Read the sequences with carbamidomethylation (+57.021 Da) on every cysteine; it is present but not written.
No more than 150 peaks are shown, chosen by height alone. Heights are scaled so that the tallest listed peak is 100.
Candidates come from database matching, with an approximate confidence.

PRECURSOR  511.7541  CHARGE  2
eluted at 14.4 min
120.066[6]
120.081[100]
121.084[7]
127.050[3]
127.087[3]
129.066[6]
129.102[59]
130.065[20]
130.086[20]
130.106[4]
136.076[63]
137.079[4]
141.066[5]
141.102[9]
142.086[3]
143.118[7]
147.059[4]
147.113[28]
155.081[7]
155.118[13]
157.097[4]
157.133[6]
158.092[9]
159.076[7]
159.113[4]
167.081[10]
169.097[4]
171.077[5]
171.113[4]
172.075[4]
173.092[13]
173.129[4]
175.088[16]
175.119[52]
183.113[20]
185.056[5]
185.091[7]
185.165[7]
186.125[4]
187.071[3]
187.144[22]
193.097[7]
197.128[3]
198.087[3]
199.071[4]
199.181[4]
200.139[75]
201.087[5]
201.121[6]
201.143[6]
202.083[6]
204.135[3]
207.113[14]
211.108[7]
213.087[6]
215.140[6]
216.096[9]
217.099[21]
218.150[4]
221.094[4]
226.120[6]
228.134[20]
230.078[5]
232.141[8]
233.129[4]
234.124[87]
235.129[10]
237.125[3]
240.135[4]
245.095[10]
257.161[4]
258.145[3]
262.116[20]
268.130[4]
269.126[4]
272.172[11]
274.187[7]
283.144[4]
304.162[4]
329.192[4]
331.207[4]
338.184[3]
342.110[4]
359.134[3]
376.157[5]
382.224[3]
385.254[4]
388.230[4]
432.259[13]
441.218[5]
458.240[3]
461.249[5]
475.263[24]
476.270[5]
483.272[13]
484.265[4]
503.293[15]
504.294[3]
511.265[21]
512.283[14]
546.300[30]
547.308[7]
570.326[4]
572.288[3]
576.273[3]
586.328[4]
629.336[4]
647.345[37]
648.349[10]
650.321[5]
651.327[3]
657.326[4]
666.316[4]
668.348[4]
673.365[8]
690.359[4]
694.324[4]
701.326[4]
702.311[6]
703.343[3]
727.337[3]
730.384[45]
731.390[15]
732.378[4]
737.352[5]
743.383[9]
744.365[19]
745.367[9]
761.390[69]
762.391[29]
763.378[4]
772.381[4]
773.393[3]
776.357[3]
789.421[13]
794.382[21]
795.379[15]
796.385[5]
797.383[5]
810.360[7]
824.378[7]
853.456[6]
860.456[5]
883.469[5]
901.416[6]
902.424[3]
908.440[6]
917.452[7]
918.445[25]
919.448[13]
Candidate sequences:
1. NFNTASNVR 0.99
Chemical formula: C42H67N15O15
Monoisotopic mass: 1021.4941 Da
Error: -0.4 ppm
Backbone bonds with an ion: 7 of 8
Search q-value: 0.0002
Neutral mass: 1021.494 Da
Order not fixed by the main ion series: N1-F2
Interpreted peaks: 120.081 (imm F), 121.084 (imm F 13C), 158.092 (y1-17), 175.119 (y1), 234.124 (a2), 235.129 (a2 13C), 245.095 (b2-17), 257.161 (y2-17), 262.116 (b2), 274.187 (y2), 359.134 (b3-17), 376.157 (b3), 388.230 (y3), 458.240 (y4-17), 475.263 (y4), 476.270 (y4 13C), 546.300 (y5), 547.308 (y5 13C), 629.336 (y6-18), 647.345 (y6), 648.349 (y6 13C), 743.383 (y7-18), 744.365 (y7-17), 745.367 (y7-17 13C), 761.390 (y7), 762.391 (y7 13C)

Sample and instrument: Protease: trypsin. Mass spectrometer Q Exactive HF, fragmentation HCD.